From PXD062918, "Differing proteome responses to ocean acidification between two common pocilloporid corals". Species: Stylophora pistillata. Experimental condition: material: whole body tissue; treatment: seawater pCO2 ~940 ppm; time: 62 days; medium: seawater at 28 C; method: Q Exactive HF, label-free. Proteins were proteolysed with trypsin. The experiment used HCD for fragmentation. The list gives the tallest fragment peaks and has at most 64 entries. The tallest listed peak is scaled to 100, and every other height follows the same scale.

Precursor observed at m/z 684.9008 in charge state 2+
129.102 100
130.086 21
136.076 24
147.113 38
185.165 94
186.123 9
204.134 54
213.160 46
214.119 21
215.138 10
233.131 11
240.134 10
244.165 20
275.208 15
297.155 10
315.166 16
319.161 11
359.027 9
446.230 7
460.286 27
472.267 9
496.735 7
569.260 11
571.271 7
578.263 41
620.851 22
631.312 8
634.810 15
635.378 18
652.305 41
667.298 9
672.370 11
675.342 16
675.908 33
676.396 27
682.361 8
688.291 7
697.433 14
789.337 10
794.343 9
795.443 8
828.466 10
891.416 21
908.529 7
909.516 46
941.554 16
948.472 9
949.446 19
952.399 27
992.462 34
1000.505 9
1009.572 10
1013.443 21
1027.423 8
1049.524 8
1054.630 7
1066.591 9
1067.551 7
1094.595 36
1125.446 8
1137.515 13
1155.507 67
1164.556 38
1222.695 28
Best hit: VNTLIRPDGQKK
Conf.: 99%
Elemental formula: C59H105N19O18 | Theoretical neutral mass: 1367.7885 Da | Precursor error: -1.1 ppm | Matched intensity: 34% | From protein: 60S ribosomal protein L23a (Rpl23a, A0A2B4RIC5) | Position in protein: 425-436 | Species: Stylophora pistillata | Stretches of unproven order: V1-N2, P7-D8, G9-Q10
Marked peaks: 129.102 y(1)-18, 909.516 b(8), 147.113 y(1), 1094.595 b(10), 1222.695 b(11), 460.286 y(4), 676.396 precursor-17(2+), 214.119 b(2), 130.086 y(1)-17, 941.554 y(8), 315.166 b(3), 275.208 y(2), 697.433 b(6), 672.370 y(6), 828.466 y(7), 297.155 b(3)-18, 186.123 a(2), 1054.630 y(9)